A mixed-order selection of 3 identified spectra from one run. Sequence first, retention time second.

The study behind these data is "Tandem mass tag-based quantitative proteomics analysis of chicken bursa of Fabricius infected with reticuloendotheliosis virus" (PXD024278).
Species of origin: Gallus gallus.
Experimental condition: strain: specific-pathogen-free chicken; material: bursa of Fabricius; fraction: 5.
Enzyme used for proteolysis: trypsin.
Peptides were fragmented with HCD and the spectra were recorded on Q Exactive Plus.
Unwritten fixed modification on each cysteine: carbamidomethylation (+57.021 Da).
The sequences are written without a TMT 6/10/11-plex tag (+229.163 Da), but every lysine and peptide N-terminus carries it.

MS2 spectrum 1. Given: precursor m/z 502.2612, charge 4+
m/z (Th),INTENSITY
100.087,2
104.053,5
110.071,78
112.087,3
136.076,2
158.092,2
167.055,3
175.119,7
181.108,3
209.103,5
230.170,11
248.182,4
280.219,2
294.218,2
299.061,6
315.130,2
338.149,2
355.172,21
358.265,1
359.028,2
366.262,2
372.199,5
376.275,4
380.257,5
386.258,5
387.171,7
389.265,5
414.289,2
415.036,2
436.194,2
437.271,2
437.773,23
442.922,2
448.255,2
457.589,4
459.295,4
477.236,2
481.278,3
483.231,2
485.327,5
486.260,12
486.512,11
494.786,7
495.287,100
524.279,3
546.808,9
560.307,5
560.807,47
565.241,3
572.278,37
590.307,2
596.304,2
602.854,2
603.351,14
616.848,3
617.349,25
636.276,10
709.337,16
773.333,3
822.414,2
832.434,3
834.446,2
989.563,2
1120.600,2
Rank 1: KTAN[Deamidated]DMIHAENM[Oxidation]R (98%)
Assignments:
ion	m/z
b5²⁺	495.287
Imm-H	110.071
b6²⁺	560.807
y5-CH4SO	572.278
b7²⁺	617.349
b4²⁺	437.773
y6-CH4SO²⁺	355.172
y6-CH4SO	709.337
p-CH4SO⁴⁺	486.260
tag ion	230.170
p-CH4SO⁴⁺ 13C	486.512
y5	636.276
y1	175.119
y6²⁺	387.171
internal HA	209.103
b3²⁺	380.257
y3-CH4SO	372.199
Imm-M	104.053
b8³⁺	457.589
b10³⁺	524.279
y6	773.333
y4	565.241
Imm-R-NH3	112.087
internal HA-CO	181.108
y1-NH3	158.092
b5	989.563
b6	1120.600
b1²⁺	294.218
internal AEN	315.130
y3	436.194
tR = 11.4 min

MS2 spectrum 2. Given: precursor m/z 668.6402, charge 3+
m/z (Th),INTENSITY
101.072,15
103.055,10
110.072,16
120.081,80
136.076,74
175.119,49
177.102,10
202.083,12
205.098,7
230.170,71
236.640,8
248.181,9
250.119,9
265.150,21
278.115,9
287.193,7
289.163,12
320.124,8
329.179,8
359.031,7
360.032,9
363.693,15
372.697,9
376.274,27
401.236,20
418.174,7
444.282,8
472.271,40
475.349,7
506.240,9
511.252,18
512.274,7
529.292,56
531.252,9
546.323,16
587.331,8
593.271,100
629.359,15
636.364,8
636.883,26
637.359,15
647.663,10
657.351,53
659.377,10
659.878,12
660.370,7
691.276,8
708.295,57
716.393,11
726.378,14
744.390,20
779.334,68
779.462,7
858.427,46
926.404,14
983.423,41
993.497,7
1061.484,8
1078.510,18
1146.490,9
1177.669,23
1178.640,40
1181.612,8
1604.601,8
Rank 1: GNAGQSNYGFAN[Deamidated]SAMER (99%)
Assignments:
ion	m/z
y5	593.271
Imm-F	120.081
Imm-Y	136.076
tag ion	230.170
y7	779.334
y6	708.295
b4	529.292
b5	657.351
y1	175.119
b7	858.427
y9	983.423
b3	472.271
b2	401.236
b6	744.390
b9	1078.510
a5	629.359
Imm-Q	101.072
b6-H2O	726.378
y8	926.404
internal SN	202.083
a6	716.393
internal GF-CO	177.102
internal NY-CO	250.119
y10	1146.490
internal NY	278.115
y4	506.240
y6-NH3	691.276
a3	444.282
b9-NH3	1061.484
b1	287.193
y3-NH3	418.174
internal GF	205.098
tR = 16.0 min

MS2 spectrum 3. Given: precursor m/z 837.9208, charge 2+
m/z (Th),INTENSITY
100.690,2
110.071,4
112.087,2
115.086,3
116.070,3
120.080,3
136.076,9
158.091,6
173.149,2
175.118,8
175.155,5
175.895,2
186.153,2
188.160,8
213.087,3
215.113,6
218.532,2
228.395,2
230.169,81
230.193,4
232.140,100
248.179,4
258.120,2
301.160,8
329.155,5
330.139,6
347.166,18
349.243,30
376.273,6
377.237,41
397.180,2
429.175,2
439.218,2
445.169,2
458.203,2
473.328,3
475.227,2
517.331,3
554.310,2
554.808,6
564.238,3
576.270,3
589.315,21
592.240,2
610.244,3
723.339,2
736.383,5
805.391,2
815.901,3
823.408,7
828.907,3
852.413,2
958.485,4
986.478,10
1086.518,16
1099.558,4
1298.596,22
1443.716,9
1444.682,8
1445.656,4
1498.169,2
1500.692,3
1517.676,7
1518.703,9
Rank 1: FPDFSYITQN[Deamidated]GR (99%)
Assignments:
ion	m/z
y2	232.140
tag ion	230.169
b1	377.237
a1	349.243
y11	1298.596
b3	589.315
y3	347.166
y9	1086.518
b6	986.478
Imm-Y	136.076
y1	175.118
b5	823.408
y2-NH3	215.113
y1-NH3	158.091
y3-NH3	330.139
b4	736.383
y3-H2O	329.155
b7	1099.558
a6	958.485
y5	576.270
internal PD	213.087
Imm-F	120.080
internal PDFSY	610.244
p-H2O²⁺	828.907
Imm-R-NH3	112.087
y7	852.413
y4	475.227
tR = 29.4 min